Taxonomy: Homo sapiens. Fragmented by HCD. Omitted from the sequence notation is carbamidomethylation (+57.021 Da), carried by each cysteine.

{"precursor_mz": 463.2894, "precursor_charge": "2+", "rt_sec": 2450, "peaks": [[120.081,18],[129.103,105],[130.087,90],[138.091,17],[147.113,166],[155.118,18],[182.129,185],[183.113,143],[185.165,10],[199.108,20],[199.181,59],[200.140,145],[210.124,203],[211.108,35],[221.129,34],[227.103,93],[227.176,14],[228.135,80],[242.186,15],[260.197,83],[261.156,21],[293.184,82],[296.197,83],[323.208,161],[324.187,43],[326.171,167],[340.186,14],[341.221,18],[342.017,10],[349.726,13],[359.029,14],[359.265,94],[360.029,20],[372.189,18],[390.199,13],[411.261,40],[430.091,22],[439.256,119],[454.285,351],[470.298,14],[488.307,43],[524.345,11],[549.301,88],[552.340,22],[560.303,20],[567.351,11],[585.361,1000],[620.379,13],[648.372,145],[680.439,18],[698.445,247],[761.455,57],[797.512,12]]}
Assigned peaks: 147.113 = y1; 260.197 = y2; 359.265 = y3; 488.307 = y4; 585.361 = y5; 293.184 = y5^2; 698.445 = y6; 349.726 = y6^2; 797.512 = y7; 228.135 = b2; 341.221 = b3; 129.103 = y1-H2O; 130.087 = y1-NH3; 242.186 = y2-H2O; 470.298 = y4-H2O; 567.351 = y5-H2O; 680.439 = y6-H2O; 210.124 = b2-H2O; 211.108 = b2-NH3; 323.208 = b3-H2O; 549.301 = b5-H2O; 648.372 = b6-H2O; 761.455 = b7-H2O; 200.140 = a2; 454.285 = prec-H2O^2; 199.108 = int. PE-CO; 227.103 = int. PE; 326.171 = int. PEV; 340.186 = int. IPE; 439.256 = int. VIPE
Leading candidate: QVIPEVIK [almost certain]
Molecular formula: C43H76N10O12 | Calculated mass: 924.5644 Da | Matched intensity: 81% | Measured neutral mass: 924.564 Da | Residues whose order the peaks leave open: none